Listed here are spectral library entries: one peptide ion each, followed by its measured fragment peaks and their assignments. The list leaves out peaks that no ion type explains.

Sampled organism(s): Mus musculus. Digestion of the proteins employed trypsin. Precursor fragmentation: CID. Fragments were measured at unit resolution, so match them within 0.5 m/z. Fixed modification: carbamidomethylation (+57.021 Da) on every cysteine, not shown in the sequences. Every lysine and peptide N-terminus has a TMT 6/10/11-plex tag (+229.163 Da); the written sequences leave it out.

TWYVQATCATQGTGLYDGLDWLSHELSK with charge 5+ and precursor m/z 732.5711
376.2	34	y(1)
421.9	16	y(5)++
463.2	100	y(2)
464.3	22	y(2) iso1
680.2	22	b(3)
815.1	37	y(12)++
896.5	26	y(13)++
934.6	43	b(15)++
Confidence: 99%

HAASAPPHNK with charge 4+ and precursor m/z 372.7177
219.7	20	b(2)++
255.2	30	b(3)++
298.9	12	b(4)++
325.1	12	b(5)-H2O++
367.0	40	b(1)
368.2	63	prec-H2O++++
376.2	6	y(1)
382.7	11	b(6)++
411.3	73	y(5)++
438.1	12	b(2)
446.8	18	y(6)++
490.3	100	y(2) or y(7)++
525.9	17	y(8)++
Confidence: 99%

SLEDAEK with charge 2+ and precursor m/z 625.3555
376.3	33	y(1)
430.2	13	b(2)
505.2	8	y(2)
559.2	17	b(3)
576.3	97	y(3)
577.2	10	y(3) iso1
616.4	65	prec-H2O++
674.3	100	b(4)
691.3	16	y(4)
745.3	9	b(5)
820.3	15	y(5)
874.4	24	b(6)
933.4	12	y(6)
Confidence: 99%

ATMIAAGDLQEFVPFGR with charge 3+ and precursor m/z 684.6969
476.2	50	y(4)
477.2	14	y(4) iso1
575.1	6	y(5)
646.2	2	b(4)
665.6	10	b(11)++
722.1	5	y(6)
723.2	2	y(6) iso1
739.6	38	b(12)++
789.1	100	b(13)++
851.2	2	y(7)
Confidence: 99%

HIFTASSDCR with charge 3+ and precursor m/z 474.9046
314.3	18	b(3)++
335.2	17	y(2)
364.7	18	b(4)++
367.2	6	b(1)
391.3	25	b(5)-H2O++
398.8	7	y(7)++
400.3	19	b(5)++
434.9	11	b(6)-H2O++
443.9	12	b(6)++
450.2	5	y(3)
469.0	100	prec-H2O+++
480.3	13	b(2)
481.3	2	b(2) iso1
535.9	8	b(8)-H2O++
537.1	12	y(4)
538.1	2	y(4) iso1
544.9	24	b(8)++
624.1	28	y(5)
625.1	6	y(5) iso1
627.3	10	b(3)
695.2	14	y(6)
696.2	2	y(6) iso1
728.3	2	b(4)
796.2	16	y(7)
797.3	3	y(7) iso1
Confidence: 99%